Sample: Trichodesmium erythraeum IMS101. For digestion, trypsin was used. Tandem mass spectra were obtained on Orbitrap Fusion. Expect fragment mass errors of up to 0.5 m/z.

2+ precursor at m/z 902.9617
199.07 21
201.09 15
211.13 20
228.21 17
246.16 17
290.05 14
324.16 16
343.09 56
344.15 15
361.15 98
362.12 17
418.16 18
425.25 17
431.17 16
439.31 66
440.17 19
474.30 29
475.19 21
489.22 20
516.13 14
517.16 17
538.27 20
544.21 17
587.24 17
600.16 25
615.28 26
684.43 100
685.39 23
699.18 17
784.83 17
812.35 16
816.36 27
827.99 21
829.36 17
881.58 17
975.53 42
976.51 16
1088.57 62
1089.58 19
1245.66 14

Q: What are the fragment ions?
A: 246.16 -> y2; 474.30 -> y4; 587.24 -> y5; 684.43 -> y6; 975.53 -> y9; 1088.57 -> y10; 201.09 -> b2; 228.21 -> y2-H2O; 343.09 -> b3-H2O; 600.16 -> b6-H2O; 699.18 -> b7-H2O; 812.35 -> b8-H2O; 361.15 -> y3 or b3; 685.39 -> y6 M+1; 976.51 -> y9 M+1; 1089.58 -> y10 M+1

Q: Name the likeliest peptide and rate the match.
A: EAC[Carbamidomethyl]EAGVLAGYPLIDVK, probability 99%

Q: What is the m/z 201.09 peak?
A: The ion at m/z 201.09 is b2, corresponding to the first 2 residues (EA), charge 1+.

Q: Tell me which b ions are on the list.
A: b2.